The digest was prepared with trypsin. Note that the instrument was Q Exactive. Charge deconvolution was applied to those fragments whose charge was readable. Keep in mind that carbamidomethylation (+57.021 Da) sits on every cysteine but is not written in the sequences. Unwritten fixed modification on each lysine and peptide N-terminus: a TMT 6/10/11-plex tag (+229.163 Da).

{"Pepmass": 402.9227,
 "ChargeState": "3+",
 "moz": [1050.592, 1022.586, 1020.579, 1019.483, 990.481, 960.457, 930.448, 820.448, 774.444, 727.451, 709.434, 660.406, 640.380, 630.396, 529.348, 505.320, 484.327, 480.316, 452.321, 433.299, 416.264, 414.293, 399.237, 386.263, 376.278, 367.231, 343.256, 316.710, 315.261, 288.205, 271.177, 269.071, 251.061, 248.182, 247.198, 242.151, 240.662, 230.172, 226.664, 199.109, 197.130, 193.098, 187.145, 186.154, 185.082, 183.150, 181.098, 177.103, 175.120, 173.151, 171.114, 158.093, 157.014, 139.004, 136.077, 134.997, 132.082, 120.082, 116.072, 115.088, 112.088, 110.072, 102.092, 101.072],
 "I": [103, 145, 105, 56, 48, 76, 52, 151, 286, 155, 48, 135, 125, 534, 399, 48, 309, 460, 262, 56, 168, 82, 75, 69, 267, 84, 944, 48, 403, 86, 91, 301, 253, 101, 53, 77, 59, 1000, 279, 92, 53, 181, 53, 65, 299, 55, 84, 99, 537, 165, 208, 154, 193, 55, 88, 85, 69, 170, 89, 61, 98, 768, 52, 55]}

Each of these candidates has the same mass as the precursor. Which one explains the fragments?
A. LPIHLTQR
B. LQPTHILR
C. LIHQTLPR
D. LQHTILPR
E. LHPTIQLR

Candidate E. Ion matches (b and y): 2 for A, 3 for B, 2 for C, 2 for D and 9 for E.

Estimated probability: 0.99
Peak annotations: 101.07 immonium Q; 110.07 immonium H; 112.09 immonium R-NH3; 158.09 y1-NH3; 171.11 int. PT-CO; 175.12 y1; 181.10 int. PT-H2O; 199.11 int. PT; 230.17 cleaved tag; 240.66 b2(2+); 242.15 int. IQ; 271.18 y2-NH3; 288.21 y2; 315.26 a1; 343.26 b1; 399.24 y3-NH3; 416.26 y3; 452.32 a2; 480.32 b2; 529.35 y4; 630.40 y5; 660.41 b4-H2O; 709.43 y6-H2O; 727.45 y6